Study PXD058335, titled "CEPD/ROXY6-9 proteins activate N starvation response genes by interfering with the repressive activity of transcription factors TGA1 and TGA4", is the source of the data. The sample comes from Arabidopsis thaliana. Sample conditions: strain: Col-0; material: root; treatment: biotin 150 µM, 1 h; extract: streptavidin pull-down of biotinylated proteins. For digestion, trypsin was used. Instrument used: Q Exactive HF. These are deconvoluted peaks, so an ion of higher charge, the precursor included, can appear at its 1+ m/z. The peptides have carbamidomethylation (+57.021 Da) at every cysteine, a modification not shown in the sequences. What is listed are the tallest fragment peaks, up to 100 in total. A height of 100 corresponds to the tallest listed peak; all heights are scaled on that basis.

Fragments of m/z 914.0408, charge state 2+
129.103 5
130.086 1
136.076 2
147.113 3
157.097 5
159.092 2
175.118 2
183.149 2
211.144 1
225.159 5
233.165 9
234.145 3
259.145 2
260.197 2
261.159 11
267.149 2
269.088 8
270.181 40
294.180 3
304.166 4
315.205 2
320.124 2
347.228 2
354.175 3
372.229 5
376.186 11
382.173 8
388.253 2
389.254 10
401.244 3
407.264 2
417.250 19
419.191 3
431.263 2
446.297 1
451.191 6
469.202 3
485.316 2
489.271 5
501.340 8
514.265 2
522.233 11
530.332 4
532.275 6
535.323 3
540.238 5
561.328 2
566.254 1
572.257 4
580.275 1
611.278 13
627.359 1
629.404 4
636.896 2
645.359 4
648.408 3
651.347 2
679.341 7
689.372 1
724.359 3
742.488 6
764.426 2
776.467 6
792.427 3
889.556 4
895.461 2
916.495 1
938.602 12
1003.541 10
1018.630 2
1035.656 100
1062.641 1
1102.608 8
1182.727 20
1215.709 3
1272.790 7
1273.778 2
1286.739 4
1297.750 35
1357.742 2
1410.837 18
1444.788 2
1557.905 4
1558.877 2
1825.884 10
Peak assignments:
  147.113 y1 +K
  260.197 y2 +L
  388.253 y3 +Q
  501.340 y4 +L
  629.404 y5 +Q
  742.488 y6 +L
  938.602 y8 +PV
  1035.656 y9 +P
  1182.727 y10 +F
  1297.750 y11 +D
  1410.837 y12 +I
  1557.905 y13 +F
  157.097 b2 +GV
  270.181 b3 +L
  417.250 b4 +F
  530.332 b5 +I
  645.359 b6 +D
  792.427 b7 +F
  130.086 y1-NH3
  1018.630 y9-NH3
  129.103 a2
  389.254 a4
  233.165 internal-LF-CO
  261.159 internal-LF
  294.180 internal-PPV
  376.186 internal-FID
  407.264 internal-PPVL
  489.271 internal-LFID
  535.323 internal-PPVLQ
  648.408 internal-PPVLQL
Best match: GVLFIDFPPVLQLQLK
Posterior probability: 99%
Elemental formula: C90H143N19O21 | Calculated mass: 1826.0706 Da | Matched intensity: 63% | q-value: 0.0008 | Order not shown by the fragments: G1-V2, P9-V10